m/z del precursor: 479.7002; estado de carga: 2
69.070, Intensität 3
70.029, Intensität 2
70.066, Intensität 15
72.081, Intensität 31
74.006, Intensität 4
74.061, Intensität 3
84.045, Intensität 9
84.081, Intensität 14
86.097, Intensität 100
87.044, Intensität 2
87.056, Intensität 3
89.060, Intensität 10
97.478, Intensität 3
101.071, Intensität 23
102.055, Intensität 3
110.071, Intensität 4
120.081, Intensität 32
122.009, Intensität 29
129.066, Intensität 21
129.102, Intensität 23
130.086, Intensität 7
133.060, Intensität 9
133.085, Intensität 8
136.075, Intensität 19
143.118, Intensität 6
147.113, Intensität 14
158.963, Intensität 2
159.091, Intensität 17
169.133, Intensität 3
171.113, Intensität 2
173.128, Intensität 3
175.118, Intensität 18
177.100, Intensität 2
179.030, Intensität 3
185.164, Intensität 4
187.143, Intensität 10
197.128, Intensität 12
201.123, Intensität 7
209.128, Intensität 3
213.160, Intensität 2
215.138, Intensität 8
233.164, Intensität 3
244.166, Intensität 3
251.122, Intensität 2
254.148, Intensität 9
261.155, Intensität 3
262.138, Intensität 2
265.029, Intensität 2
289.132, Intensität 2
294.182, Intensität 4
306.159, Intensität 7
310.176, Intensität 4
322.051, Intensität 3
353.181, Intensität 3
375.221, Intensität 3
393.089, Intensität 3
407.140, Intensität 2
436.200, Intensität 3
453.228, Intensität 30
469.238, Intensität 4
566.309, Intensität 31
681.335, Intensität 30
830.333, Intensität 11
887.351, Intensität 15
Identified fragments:
ion	m/z
y(1)	175.118
y(2)	306.159
y(3)	453.228
y(4)	566.309
y(5)	681.335
y(6)	830.333
y(7)	887.351
b(2)	129.066
b(4)	393.089
y(2)-NH3	289.132
y(3)-NH3	436.200
a(2)	101.071
int(C(mmts)D)	265.029
int(GC(mmts)D)	322.051
imm. L/I	86.097
imm. F	120.081
Leading candidate: AGC(mmts)DIFMR
How sure: 99%
Theoretical neutral mass: 957.3871 Da
Intensity explained: 50%
Backbone bonds with an ion: 7 of 7
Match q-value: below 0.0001
From protein: Translation initiation factor eIF2B subunit alpha (GCN3, P14741)
Taxon: Saccharomyces cerevisiae
Observed mass: 957.386 Da
Order not shown by the fragments: none

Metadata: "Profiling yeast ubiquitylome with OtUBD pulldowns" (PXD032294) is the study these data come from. The sample was sourced from Saccharomyces cerevisiae. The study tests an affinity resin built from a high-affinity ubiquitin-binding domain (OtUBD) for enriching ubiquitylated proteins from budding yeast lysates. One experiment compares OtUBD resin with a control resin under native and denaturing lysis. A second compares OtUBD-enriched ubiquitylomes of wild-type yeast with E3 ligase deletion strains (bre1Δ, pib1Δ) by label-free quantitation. Conditions of this sample: material: whole cell lysate, affinity pulldown eluate; medium: YPD; time: mid-exponential phase. Digestion was done with trypsin. Instrument of acquisition: Q Exactive.